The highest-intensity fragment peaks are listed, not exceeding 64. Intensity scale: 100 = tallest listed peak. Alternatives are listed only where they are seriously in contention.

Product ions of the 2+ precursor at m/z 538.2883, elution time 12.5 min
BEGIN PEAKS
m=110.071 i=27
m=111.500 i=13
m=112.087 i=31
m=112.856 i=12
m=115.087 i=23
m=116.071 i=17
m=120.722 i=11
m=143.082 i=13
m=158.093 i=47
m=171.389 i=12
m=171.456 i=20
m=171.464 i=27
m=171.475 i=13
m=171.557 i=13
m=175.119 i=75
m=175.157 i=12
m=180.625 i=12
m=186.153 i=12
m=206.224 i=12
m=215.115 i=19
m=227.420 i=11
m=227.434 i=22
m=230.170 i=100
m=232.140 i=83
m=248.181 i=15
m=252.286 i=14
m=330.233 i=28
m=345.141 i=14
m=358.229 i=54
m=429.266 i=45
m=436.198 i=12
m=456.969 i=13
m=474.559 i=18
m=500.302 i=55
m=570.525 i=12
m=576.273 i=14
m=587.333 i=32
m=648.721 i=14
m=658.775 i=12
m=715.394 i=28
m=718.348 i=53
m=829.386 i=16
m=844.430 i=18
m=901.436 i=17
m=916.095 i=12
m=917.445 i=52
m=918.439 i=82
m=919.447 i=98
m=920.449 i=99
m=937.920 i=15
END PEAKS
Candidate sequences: {"(+229.16)-QAASQEGR": "almost certain, 99%"}
Modifications: a TMT 6/10/11-plex tag on the N-terminus | Calculated monoisotopic mass: 1074.5621 Da | Intensity explained: 47% | Cleavages seen: 7 of 7 | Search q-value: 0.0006 | From protein: Adenine DNA glycosylase (MUTYH, Q9UIF7) | Species: Homo sapiens | Stretches of unproven order: none
Interpreted peaks: 175.119 y1 +R, 232.140 y2 +G, 576.273 y5 +SQE, 718.348 y7 +AA, 358.229 b1 +(+229.16)-Q, 429.266 b2 +A, 500.302 b3 +A, 587.333 b4 +S, 715.394 b5 +Q, 844.430 b6 +E, 158.093 y1-NH3, 215.115 y2-NH3, 330.233 a1, 345.141 int. SQE, 112.087 immonium R-NH3, 230.170 tag ion

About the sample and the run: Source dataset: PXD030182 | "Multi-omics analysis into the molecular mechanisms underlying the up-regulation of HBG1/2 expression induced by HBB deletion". Biological source: Homo sapiens. Enzymatic digestion was performed using trypsin. Instrument: LTQ Orbitrap, HCD.